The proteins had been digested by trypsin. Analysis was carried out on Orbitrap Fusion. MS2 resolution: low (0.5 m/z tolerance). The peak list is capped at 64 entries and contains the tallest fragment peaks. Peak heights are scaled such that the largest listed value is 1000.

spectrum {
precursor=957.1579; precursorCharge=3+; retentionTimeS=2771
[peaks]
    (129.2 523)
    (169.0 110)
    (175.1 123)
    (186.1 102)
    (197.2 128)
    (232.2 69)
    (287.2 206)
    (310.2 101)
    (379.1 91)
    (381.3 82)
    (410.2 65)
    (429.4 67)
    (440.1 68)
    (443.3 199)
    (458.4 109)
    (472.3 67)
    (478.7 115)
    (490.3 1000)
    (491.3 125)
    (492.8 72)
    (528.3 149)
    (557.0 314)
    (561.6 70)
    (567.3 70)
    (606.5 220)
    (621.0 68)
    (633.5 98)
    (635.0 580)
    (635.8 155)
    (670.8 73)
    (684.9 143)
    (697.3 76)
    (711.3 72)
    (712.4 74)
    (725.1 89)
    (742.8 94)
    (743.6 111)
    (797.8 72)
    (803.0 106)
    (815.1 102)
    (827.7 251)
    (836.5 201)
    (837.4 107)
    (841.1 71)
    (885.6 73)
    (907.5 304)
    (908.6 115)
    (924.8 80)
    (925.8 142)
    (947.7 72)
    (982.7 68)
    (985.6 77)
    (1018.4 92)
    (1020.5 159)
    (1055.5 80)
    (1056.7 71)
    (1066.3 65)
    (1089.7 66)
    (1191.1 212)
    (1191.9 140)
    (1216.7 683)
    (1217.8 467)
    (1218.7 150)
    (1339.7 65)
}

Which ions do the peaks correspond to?
  175.1 y1
  197.2 y3^2
  310.2 b5^2
  443.3 b7^2
  472.3 y4-H2O
  490.3 y4
  491.3 y4+i
  492.8 b8^2
  528.3 b9^2
  557.0 b10^2
  606.5 b11^2
  635.0 b12^2
  827.7 b16^2
  836.5 y8
  837.4 y8+i
  885.6 b7
  907.5 y9
  908.6 y9+i
  925.8 b18^2
  1020.5 y10
  1055.5 b9
  1089.7 b22^2
  1191.1 b24^2
  1216.7 y12
  1217.8 y12+i

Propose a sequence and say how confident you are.
AFERDHEVAGVGVTGKPVIAGSSDPAFR
Assignment confidence: very high, 99%
Not ruled out: -

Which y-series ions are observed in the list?
y1, y3, y4, y8, y9, y10 and y12.

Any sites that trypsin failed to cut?
Missed sites: 1, after R4.

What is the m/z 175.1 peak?
m/z 175.1 is labelled y1, which refers to the last residue (R), charge 1+.